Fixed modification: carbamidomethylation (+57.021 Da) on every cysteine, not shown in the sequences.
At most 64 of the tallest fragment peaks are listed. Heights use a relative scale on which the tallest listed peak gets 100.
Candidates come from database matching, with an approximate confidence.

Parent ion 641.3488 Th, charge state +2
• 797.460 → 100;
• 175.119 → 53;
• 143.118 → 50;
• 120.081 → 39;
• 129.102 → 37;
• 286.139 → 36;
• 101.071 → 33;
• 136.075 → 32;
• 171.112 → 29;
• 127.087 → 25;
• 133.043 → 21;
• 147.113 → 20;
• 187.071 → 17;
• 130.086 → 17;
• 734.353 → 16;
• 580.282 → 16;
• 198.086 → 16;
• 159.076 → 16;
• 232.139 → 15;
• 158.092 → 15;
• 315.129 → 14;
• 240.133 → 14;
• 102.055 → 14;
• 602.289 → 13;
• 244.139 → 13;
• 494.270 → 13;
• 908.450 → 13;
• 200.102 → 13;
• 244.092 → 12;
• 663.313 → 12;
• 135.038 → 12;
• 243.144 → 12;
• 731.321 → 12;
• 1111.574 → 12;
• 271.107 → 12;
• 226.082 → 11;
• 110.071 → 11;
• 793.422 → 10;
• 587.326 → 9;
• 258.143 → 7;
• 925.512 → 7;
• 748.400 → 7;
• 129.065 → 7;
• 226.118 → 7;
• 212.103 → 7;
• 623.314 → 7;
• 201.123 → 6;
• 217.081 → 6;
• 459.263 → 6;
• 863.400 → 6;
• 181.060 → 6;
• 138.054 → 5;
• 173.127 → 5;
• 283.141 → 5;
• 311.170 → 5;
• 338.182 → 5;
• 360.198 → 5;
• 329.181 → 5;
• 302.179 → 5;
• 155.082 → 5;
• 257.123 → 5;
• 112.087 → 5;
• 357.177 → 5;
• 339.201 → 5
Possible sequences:
1. AVDAQPLQVQGR 99%
Calculated mass: 1280.6837 Da | Precursor error: -0.5 ppm | Share of listed intensity explained: 42% | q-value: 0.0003 | Source protein: RRM domain-containing protein (PTTT1_LOCUS7617, A0A8J9S106) | Species: Phaeodactylum tricornutum | Order not fixed by the main ion series: A1-V2, P6-L7
What each peak is: 101.071 [imm(Q)]; 112.087 [imm(R-NH3)]; 143.118 [a2]; 158.092 [y1-NH3]; 171.112 [b2]; 175.119 [y1]; 232.139 [y2]; 258.143 [a3]; 286.139 [b3]; 315.129 [DAQ internal]; 329.181 [a4]; 339.201 [QPL internal]; 357.177 [b4]; 360.198 [y3]; 459.263 [y4]; 587.326 [y5]; 797.460 [y7]; 925.512 [y8]; 1111.574 [y10]

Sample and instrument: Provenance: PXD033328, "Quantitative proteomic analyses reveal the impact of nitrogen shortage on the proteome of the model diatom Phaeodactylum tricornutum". In terms of species, the sample is from Phaeodactylum tricornutum. The sample: strain: Pt1 CCMP2561; material: cells; time: 7 days. The sample was digested using trypsin. Acquisition details: instrument Q Exactive HF, fragmentation HCD.